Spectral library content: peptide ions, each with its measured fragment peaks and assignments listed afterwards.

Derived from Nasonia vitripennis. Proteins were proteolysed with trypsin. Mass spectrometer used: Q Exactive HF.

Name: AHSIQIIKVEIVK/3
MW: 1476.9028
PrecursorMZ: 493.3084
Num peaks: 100
102.055 7 immonium E
110.071 28 immonium H
120.081 100
129.102 75 y1-H2O+
130.086 19 y1-NH3+
136.076 70
136.086 4
141.102 5
143.118 6
147.113 30 y1+
157.097 6
166.061 7
169.097 5
171.112 8
173.128 10
175.119 25
176.107 17
181.110 9 a2+
183.149 7
185.165 11
187.143 5
192.076 7
197.128 5
201.123 9
207.113 54
209.103 27 b2+
213.159 5
214.634 19
221.128 25
222.126 5
229.119 4
233.164 11
235.106 8
235.143 6
239.149 7
240.133 9
244.165 8
246.181 5 y2+
249.123 9
257.160 5
261.159 5
272.134 6
289.161 24
296.133 4 b3+
312.176 4
324.130 5
329.183 6
331.208 12
343.170 10
368.697 25
385.217 8
386.212 7
386.703 4
402.243 17
404.186 5
428.261 57
437.256 22
456.255 14
469.628 8 y12+++
470.296 6 y4-H2O+
491.259 5
500.256 7
510.291 5
526.335 7
537.276 10 b5+
549.314 47
567.262 15
575.329 18
587.380 10 y5+
601.306 8
602.292 5
603.325 11
605.824 5
606.310 5
613.850 4
619.319 10
634.327 5
635.418 10 y11++
639.331 4
650.366 12 b6+
656.839 7
662.398 23
666.342 5
692.290 5
705.404 6
707.389 6
715.470 15 y6+
724.330 6
736.385 29
763.442 11 b7+
772.466 8
776.458 7
799.409 5
828.552 7 y7+
829.403 9
842.489 6
860.503 16
861.495 6
873.496 5
988.552 5
Confidence: 99%